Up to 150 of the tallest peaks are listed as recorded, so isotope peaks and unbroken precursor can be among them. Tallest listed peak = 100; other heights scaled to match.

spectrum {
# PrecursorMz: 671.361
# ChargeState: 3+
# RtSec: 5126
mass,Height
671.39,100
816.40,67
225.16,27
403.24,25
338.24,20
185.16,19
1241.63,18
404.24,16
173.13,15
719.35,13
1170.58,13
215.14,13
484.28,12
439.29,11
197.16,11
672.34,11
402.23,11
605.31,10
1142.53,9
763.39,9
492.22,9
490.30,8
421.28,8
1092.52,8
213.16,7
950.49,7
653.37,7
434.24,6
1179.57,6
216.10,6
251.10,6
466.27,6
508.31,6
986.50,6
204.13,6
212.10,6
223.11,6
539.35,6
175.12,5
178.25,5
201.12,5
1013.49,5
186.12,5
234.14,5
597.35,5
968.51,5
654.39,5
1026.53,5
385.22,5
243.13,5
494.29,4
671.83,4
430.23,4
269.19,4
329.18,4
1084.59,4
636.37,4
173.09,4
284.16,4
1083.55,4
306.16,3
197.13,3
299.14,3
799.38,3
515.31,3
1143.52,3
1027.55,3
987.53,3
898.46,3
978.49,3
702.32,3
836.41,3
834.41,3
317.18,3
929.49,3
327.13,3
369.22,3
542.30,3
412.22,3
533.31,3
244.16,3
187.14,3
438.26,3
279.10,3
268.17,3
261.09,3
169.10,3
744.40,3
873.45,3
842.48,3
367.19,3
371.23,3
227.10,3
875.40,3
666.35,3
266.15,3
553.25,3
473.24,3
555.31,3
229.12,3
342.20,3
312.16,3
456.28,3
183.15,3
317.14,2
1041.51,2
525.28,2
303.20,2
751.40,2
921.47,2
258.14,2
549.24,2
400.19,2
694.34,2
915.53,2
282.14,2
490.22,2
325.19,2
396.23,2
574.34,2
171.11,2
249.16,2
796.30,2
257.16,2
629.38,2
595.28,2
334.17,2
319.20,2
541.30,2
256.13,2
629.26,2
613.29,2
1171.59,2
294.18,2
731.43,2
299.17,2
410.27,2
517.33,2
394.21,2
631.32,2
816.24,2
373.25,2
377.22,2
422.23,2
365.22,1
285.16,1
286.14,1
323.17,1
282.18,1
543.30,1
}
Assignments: none made
Candidate: none found

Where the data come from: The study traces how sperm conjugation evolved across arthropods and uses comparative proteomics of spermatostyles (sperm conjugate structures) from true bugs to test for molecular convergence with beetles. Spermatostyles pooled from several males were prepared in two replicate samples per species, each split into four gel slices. Recorded for this sample: organism: Cuerna striata; material: spermatostyles (pooled from several males); extract: SDS-PAGE gel slice, in-gel tryptic digest; fraction: gel slice 3. Protein cleavage by trypsin. The mass spectrometer used for acquisition was Orbitrap Fusion Lumos.